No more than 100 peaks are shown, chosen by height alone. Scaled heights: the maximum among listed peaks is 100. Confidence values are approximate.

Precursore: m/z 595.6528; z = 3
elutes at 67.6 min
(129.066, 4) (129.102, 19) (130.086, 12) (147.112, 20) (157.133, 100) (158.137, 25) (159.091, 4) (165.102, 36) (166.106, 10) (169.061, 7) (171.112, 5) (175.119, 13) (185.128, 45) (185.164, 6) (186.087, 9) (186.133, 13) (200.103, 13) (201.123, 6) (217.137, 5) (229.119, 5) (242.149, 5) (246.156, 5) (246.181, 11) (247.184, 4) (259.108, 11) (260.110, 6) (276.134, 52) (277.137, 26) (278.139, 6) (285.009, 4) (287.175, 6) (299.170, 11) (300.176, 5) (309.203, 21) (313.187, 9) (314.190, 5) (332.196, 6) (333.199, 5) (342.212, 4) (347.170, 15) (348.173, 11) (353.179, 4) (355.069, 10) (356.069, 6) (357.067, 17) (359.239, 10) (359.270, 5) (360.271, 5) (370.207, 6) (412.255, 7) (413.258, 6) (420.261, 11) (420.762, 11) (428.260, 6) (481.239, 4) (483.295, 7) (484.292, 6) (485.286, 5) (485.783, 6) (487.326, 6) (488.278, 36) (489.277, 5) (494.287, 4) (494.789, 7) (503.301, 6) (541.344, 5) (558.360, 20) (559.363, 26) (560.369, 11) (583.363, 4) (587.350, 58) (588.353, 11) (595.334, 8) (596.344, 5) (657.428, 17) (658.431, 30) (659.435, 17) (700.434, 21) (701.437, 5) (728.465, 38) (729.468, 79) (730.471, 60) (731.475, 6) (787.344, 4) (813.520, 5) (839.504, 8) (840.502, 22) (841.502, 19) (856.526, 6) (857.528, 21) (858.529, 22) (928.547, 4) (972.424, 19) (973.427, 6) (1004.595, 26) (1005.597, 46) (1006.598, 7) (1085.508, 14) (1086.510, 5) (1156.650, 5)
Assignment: GQGEEKDLDLLVELAR (prob. 99%)
Molecular formula: C76H129N21O28
Monoisotopic mass: 1783.9316 Da
Mass error: +2.8 ppm
Matched intensity: 17%
Measured neutral mass: 1783.937 Da
Order taken from the database: G1-Q2, G3-K6, D7-L8
Peak assignments: 169.061 b(2)-NH3, 175.119 y(1), 186.087 b(2), 246.156 y(2), 342.212 y(3)-NH3, 359.239 y(3), 488.278 y(4), 489.277 y(4) isotope, 587.350 y(5), 588.353 y(5) isotope, 700.434 y(6), 701.437 y(6) isotope, 813.520 y(7), 928.547 y(8), 972.424 b(9), 973.427 b(9) isotope, 1085.508 b(10), 1086.510 b(10) isotope, 1156.650 y(10)
Further peaks fit a co-eluting peptide: AIFQAVAQLVK [z=2] - 147.112 y(1), 185.128 b(2), 246.181 y(2), 332.196 b(3), 487.326 y(4), 558.360 y(5), 657.428 y(6), 728.465 y(7), 856.526 y(8)

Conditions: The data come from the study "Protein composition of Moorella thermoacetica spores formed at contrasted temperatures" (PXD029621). The sample under study is from Moorella thermoacetica ATCC 39073. The protein sample was treated with trypsin for digestion. The instrument in this experiment was Exactive Plus; ions were fragmented by HCD.